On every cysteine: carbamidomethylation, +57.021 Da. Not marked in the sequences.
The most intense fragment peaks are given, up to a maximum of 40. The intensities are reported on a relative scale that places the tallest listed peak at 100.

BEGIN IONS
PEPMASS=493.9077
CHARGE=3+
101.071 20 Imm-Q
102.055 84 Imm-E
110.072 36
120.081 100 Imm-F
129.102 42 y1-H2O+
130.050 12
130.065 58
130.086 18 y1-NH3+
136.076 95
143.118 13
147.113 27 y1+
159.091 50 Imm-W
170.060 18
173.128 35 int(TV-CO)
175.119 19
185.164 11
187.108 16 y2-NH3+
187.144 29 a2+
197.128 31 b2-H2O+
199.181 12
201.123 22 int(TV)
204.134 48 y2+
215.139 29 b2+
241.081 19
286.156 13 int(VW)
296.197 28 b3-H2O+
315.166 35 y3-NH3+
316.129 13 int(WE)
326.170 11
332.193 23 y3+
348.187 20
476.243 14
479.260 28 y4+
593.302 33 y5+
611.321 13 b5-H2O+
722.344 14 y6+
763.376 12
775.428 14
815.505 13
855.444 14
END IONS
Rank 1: ITVWEEENFQGK, probability 0.99
Mods: none | Molecular formula: C67H98N16O22 | Theoretical neutral mass: 1478.7042 Da | Precursor error: -1.9 ppm | Share of listed intensity explained: 66% | Protein: Beta-crystallin A2 (cryba2a, Q6IQU2) | Residues: 15-26 | Species: Danio rerio | Neutral mass: 1478.701 Da

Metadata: organism=Danio rerio. Recorded for this sample: material: larval heads. The proteins underwent trypsin digestion. For these measurements the instrument was Q Exactive. Fragments with a clear isotope pattern were recalculated as singly charged ions.